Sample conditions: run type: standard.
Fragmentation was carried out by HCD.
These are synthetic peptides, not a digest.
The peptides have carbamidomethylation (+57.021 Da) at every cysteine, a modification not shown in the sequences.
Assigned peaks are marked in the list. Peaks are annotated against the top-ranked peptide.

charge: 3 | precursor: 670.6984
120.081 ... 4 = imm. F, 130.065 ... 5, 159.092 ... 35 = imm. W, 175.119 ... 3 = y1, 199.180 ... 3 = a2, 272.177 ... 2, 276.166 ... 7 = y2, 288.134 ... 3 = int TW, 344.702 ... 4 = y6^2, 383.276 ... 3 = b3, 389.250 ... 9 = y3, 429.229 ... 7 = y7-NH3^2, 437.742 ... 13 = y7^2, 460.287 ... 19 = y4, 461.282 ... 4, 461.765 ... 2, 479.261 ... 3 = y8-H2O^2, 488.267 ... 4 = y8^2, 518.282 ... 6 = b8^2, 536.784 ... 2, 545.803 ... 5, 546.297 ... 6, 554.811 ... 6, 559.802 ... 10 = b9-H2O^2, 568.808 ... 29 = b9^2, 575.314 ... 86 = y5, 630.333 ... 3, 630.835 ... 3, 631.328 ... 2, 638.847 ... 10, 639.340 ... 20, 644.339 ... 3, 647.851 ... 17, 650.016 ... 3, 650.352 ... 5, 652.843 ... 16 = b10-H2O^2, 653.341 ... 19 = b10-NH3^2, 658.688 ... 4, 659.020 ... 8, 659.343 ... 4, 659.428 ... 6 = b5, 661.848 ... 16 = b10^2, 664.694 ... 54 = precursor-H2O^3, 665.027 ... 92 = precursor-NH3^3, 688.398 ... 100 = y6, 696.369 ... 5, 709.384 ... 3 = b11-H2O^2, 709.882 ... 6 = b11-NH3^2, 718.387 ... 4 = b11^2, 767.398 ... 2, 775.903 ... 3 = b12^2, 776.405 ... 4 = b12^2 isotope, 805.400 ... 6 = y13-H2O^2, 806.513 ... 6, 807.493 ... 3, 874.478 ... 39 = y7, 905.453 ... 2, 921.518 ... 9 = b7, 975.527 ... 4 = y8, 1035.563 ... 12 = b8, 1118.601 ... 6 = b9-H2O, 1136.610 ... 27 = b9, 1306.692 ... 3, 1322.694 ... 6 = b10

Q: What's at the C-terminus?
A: Arginine [R].

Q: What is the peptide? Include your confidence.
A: ILRYLFDNTWLDALTR 99%

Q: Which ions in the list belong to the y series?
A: y1, y2, y3, y4, y5, y6, y7 and y8.